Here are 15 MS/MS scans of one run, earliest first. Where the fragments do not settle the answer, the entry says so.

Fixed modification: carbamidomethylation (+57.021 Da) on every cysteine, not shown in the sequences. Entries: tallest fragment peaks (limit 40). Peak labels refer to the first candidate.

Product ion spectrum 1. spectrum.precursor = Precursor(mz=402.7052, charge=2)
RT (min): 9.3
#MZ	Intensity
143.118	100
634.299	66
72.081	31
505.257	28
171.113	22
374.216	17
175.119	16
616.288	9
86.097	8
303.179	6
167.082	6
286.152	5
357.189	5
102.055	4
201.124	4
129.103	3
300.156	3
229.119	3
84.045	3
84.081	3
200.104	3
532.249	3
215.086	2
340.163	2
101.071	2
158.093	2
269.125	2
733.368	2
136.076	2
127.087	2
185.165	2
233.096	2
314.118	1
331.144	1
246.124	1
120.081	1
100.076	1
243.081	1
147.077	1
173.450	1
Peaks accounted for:
72.081  imm V
84.045  imm E-H2O
101.071  imm Q
102.055  imm E
143.118  a2
158.093  y1-NH3
171.113  b2
175.119  y1
200.104  int(AQ)
201.124  int(VE-CO)
229.119  int(VE)
286.152  y2-NH3
300.156  b3
303.179  y2
331.144  int(MAQ)
357.189  y3-NH3
374.216  y3
505.257  y4
616.288  y5-H2O
634.299  y5
733.368  y6
Suggested sequence: AVEMAQR [0.95]

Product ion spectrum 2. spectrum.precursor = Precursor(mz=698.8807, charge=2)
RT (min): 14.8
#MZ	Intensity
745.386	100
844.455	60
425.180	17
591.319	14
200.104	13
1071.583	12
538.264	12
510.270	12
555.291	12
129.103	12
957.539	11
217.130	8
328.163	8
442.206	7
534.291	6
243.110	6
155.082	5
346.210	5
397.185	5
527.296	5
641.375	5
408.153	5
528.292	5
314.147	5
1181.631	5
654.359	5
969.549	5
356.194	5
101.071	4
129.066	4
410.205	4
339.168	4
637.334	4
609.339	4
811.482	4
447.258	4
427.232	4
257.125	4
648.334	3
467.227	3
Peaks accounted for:
410.205  b4-H2O
467.227  b5-H2O
528.292  y6
591.319  y13^2+
641.375  y7
811.482  y9
969.549  y11
1181.631  y13
Suggested sequence: KSPDGTGIIAGGPAR [0.90]

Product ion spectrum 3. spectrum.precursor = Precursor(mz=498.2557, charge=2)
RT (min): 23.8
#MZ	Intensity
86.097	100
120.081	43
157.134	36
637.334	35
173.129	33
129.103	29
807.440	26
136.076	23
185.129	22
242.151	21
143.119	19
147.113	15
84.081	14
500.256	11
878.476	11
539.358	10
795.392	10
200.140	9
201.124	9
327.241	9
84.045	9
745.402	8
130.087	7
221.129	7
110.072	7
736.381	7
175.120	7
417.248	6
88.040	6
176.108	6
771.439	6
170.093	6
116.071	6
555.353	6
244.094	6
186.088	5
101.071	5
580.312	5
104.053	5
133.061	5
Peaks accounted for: no assignments
Suggested sequence: no reliable match

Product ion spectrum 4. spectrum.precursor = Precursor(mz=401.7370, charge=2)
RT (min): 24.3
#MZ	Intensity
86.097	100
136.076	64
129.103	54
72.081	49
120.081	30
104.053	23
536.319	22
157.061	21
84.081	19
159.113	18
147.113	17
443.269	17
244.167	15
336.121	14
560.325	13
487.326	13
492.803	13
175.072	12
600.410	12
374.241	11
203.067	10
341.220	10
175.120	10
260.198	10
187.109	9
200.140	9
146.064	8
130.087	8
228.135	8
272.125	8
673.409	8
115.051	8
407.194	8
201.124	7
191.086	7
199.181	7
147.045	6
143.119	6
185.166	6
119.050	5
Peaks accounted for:
84.081  imm K-NH3
86.097  imm L/I
129.103  y1-H2O
130.087  y1-NH3
147.113  y1
175.072  a2
203.067  b2
244.167  y4^2+
260.198  y2
341.220  int(LIN)
374.241  y3
487.326  y4
600.410  y5
Suggested sequence: SDLINIK [0.85]

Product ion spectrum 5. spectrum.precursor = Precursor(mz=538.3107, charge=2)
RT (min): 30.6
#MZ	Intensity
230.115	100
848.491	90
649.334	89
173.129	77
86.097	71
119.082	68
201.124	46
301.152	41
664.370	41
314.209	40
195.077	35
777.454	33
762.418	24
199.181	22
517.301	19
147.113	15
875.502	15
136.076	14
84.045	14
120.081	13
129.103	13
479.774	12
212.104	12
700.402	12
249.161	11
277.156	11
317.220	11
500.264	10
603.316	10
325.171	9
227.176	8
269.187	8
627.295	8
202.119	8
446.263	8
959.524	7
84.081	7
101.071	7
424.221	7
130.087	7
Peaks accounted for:
84.045  imm Q-NH3
84.081  imm K-NH3
86.097  imm L/I
101.071  imm Q
129.103  y1-H2O
130.087  y1-NH3
136.076  imm Y
147.113  y1
173.129  a2
201.124  b2
314.209  b3
325.171  y5^2+
424.221  y3
649.334  y5
762.418  y6
875.502  y7
Suggested sequence: SLIIPQNYK [0.85]

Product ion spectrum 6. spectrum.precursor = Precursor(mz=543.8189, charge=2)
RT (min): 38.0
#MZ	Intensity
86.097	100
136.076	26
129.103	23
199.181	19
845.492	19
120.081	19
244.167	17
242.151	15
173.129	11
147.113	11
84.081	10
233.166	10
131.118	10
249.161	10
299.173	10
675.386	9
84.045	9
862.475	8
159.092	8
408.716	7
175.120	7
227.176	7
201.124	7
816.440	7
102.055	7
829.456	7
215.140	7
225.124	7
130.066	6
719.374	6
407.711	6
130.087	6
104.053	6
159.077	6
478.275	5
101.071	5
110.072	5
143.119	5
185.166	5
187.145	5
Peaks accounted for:
84.045  imm Q-NH3
84.081  imm K-NH3
86.097  imm L/I
101.071  imm Q
120.081  imm F
129.103  y1-H2O
130.087  y1-NH3
147.113  y1
225.124  b2-NH3
242.151  b2
244.167  y2
299.173  b3
675.386  y7
845.492  y9
Suggested sequence: IQGIGAGFVPK [0.85]

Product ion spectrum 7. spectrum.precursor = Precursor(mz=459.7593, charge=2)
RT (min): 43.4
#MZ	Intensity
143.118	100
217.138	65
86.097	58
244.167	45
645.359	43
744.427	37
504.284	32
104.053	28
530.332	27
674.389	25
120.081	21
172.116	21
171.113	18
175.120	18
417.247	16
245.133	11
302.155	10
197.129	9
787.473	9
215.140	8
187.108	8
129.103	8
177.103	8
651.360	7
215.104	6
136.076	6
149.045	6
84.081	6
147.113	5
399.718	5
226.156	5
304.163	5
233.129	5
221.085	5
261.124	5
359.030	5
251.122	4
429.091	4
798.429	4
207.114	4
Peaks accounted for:
84.081  imm K-NH3
86.097  imm L/I
104.053  imm M
129.103  y1-H2O
136.076  imm Y
143.118  int(LG-CO)
147.113  y1
171.113  int(LG)
217.138  a2
226.156  y2-H2O
233.129  int(PY-CO)
244.167  y2
245.133  b2
261.124  int(PY)
302.155  b3
504.284  y4
674.389  y6
787.473  y7
Suggested sequence: MLGIPYPK [0.90]

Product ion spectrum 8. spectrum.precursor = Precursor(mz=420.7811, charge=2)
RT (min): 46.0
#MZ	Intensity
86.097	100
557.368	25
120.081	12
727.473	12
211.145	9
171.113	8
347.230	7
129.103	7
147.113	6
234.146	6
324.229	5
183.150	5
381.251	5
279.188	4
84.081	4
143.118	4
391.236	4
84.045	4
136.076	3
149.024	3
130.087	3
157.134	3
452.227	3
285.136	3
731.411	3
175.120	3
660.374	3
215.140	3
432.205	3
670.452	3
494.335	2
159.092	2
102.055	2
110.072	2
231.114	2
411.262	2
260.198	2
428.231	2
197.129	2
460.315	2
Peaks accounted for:
84.081  imm K-NH3
86.097  imm L/I
129.103  y1-H2O
130.087  y1-NH3
143.118  a2
147.113  y1
171.113  b2
183.150  int(LP-CO)
211.145  int(LP)
234.146  y2
279.188  y5^2+
324.229  int(LPL)
347.230  y3
381.251  b4
411.262  int(PLIS)
460.315  y4
494.335  b5
557.368  y5
670.452  y6
727.473  y7
Suggested sequence: IGLPLISK [0.95]

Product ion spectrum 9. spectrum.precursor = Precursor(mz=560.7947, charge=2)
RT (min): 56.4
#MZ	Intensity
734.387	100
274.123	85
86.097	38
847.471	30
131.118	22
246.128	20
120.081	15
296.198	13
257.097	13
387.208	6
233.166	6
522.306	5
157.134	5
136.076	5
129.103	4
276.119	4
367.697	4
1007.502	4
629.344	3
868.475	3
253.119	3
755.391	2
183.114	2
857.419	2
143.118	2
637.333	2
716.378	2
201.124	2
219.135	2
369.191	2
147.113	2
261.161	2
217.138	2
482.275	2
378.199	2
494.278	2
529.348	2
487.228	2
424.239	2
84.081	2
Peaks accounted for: no assignments
Suggested sequence: no confident match

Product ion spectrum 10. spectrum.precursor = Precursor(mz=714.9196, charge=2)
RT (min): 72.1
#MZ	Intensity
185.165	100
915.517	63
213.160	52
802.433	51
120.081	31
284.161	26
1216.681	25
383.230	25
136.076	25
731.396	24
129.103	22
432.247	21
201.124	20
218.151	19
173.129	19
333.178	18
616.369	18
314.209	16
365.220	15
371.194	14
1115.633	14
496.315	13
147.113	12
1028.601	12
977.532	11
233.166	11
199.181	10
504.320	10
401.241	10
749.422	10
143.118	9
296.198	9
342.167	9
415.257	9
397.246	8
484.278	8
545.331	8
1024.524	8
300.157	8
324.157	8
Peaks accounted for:
129.103  y1-H2O
147.113  y1
185.165  a2
201.124  y2-NH3
213.160  b2
218.151  y2
296.198  b3-H2O
300.157  int(LAD)
314.209  b3
333.178  y3
371.194  int(LADA)
383.230  b4-H2O
401.241  b4
415.257  int(TSIL)
432.247  y4
496.315  b5-H2O
545.331  y5
616.369  y6
731.396  y7
802.433  y8
915.517  y9
1028.601  y10
1115.633  y11
1216.681  y12
Suggested sequence: LVTSILADAIVDAK [0.99]

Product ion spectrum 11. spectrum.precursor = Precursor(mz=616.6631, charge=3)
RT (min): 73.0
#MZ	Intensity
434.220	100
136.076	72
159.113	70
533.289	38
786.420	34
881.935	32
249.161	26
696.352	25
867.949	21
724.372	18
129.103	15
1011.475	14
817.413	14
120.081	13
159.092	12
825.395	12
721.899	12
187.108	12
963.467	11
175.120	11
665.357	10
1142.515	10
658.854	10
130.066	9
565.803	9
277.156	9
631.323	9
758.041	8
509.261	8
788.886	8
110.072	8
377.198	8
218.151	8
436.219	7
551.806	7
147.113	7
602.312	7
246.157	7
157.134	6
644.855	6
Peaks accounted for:
129.103  y1-H2O
136.076  imm Y
147.113  y1
218.151  y2
249.161  a2
277.156  b2
665.357  y11^2+
721.899  y12^2+
786.420  y13^2+
867.949  y14^2+
Suggested sequence: IYEIVEEVRQELEAK [0.90]
Probably mixed in: SVDSIHKELGHIMWEYVGMAR (4+, m/z 615.31): y1 175.120, b2 187.108, y2 246.157, y3 377.198, y4 434.220, y5 533.289, y6 696.352, y7 825.395, y8 1011.475, y9 1142.515

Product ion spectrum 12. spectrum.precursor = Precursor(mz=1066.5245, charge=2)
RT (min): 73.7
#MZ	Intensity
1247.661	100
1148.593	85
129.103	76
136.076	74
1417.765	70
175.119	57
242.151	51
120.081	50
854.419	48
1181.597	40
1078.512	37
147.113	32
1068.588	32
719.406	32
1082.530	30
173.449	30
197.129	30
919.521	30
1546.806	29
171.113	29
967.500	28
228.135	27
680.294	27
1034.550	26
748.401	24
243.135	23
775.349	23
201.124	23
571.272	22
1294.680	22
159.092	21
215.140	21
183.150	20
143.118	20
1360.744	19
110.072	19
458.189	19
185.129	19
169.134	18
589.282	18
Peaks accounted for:
120.081  imm F
136.076  imm Y
175.119  y1
228.135  b2
854.419  y8
967.500  y9
1082.530  y10
1181.597  y11
1294.680  y12
Suggested sequence: INNGEFYIVDLPGYGYAAR [0.90]

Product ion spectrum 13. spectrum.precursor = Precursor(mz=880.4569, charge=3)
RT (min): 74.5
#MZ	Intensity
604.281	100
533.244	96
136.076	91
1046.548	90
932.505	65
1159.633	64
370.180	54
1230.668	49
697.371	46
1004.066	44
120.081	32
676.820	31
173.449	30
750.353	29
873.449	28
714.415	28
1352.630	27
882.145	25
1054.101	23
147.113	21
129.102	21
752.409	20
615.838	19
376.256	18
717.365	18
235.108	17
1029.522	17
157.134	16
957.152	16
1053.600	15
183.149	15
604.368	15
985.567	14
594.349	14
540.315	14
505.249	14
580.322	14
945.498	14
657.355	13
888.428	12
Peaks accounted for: no assignments
Suggested sequence: unknown

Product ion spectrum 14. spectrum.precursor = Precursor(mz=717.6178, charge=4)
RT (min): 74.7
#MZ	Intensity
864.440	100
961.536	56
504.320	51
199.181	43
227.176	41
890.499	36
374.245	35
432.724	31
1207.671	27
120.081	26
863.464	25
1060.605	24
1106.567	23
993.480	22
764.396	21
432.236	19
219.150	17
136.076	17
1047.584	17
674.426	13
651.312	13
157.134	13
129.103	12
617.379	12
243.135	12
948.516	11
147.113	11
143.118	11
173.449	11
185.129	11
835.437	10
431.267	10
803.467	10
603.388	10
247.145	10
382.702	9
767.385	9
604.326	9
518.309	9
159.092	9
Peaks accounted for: no assignments
Suggested sequence: AGVKPEQVDEVLMGCVIQAAQGQNVAR [0.40]
Probably mixed in: LAPGVDPNALVIEPYANPFR (3+, m/z 718.38): b2 185.129, b8 764.396, y6 767.385, y7 864.440, b10 948.516, y8 993.480, b11 1047.584, y9 1106.567

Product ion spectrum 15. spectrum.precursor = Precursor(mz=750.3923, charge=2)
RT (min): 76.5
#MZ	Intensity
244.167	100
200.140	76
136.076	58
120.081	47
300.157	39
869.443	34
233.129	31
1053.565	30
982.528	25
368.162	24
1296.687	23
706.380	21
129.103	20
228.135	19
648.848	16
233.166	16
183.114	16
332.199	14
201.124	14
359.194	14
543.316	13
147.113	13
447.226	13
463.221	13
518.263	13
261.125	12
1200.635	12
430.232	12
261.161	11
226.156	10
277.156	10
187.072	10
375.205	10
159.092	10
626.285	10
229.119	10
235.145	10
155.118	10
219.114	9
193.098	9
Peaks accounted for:
120.081  imm F
129.103  y1-H2O
136.076  imm Y
147.113  y1
187.072  b2
201.124  int(DL-CO)
219.114  int(FA)
226.156  y2-H2O
229.119  int(DL)
233.166  int(LF-CO)
244.167  y2
261.161  int(LF)
277.156  int(LY)
300.157  b3
332.199  int(LFA)
359.194  y3
430.232  y4
447.226  b4
463.221  int(YLAD)
518.263  b5
543.316  y5
648.848  y11-NH3^2+
706.380  y6
869.443  y7
982.528  y8
1053.565  y9
1200.635  y10
1296.687  y11-NH3
Suggested sequence: ADLFALYYLADPK [0.99]

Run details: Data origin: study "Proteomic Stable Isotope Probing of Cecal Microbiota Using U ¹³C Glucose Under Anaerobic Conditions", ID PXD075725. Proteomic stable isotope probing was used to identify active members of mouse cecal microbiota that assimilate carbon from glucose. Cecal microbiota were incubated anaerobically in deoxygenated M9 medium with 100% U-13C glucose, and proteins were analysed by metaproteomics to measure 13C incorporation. Experimental condition: organism: mouse cecal microbiota; treatment: 100% U-13C glucose labelling; medium: deoxygenated M9 medium with 0.3 g/L sodium thioglycolate; setting: anaerobic incubation. The peptides result from digestion with trypsin. Instrument = Orbitrap Fusion Lumos; fragmentation = HCD.